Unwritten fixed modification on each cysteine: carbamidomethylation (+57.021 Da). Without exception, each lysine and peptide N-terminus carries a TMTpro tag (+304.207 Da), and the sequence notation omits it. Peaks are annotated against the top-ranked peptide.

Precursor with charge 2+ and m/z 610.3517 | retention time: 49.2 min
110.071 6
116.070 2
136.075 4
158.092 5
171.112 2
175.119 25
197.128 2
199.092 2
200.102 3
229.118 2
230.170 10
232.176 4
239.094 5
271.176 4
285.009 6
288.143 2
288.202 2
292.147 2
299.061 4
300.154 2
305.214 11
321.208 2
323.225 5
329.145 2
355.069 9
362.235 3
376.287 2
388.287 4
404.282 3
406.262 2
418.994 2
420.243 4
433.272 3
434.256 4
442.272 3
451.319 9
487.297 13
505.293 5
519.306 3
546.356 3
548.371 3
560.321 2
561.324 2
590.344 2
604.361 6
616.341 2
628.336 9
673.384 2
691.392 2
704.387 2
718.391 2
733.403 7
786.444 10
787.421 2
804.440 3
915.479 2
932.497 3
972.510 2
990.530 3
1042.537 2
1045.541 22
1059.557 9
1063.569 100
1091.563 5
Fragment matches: 175.119 -> y1, 288.202 -> y2, 487.297 -> y4, 616.341 -> y5, 786.444 -> y7, 434.256 -> b1, 505.293 -> b2, 604.361 -> b3, 733.403 -> b4, 804.440 -> b5, 932.497 -> b6, 158.092 -> y1-17, 271.176 -> y2-17, 915.479 -> b6-17, 406.262 -> a1, 300.154 -> int AVE, 329.145 -> int EAQ, 305.214 -> cleaved tag
Suggested sequence: EAVEAQIR
Assignment confidence: 0.99
Alternatives: -
Molecular formula: C46[13C]7H91N13[15N]2O17 | Mass error: -0.4 ppm | Matched intensity: 28% | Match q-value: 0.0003 | Order not shown by the fragments: none

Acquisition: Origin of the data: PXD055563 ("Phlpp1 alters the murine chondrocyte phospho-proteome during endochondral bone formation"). The sample is from Mus musculus. Sample conditions: material: chondrocytes; extract: total protein (unenriched); fraction: 02. Protease: trypsin. The measurements were made on Orbitrap Fusion Lumos.